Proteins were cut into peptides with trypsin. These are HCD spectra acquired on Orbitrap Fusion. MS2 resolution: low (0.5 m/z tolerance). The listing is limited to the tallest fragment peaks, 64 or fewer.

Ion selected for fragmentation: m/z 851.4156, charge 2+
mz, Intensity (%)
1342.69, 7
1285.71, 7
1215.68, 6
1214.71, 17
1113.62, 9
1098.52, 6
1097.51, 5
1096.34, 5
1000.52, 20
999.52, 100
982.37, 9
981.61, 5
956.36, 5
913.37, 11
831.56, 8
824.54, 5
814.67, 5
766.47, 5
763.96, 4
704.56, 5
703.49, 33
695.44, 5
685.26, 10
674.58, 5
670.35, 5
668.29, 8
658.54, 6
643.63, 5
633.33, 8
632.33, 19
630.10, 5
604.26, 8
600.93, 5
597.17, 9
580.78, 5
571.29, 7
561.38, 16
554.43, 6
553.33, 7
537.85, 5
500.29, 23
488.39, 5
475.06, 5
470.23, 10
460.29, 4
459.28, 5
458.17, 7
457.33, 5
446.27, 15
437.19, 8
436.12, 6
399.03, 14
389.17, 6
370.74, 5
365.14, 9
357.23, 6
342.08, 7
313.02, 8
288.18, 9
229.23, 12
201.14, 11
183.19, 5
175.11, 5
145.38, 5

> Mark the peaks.
175.11 is y_1 +R, 288.18 is y_2 +I, 446.27 is y_4 +GT, 561.38 is y_5 +D, 632.33 is y_6 +A, 831.56 is y_8 +QA, 500.29 is y_10^2+ +PA, 1113.62 is y_11 +N, 1214.71 is y_12 +T, 643.63 is y_13^2+ +A, 1342.69 is y_14 +G, 229.23 is b_2 +EV, 488.39 is b_5 +MGA, 342.08 is b_3-18, 399.03 is b_4-18, 470.23 is b_5-18, 571.29 is b_6-18, 685.26 is b_7-18, 201.14 is a_2, 703.49 is y_7 or b_7, 982.37 is b_10-17 or y_10-17, 999.52 is y_10 or b_10, 633.33 is y_6 isotope, 1215.68 is y_12 isotope

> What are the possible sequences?
EVMGATNPAQAADGTIR
Est. probability: 99%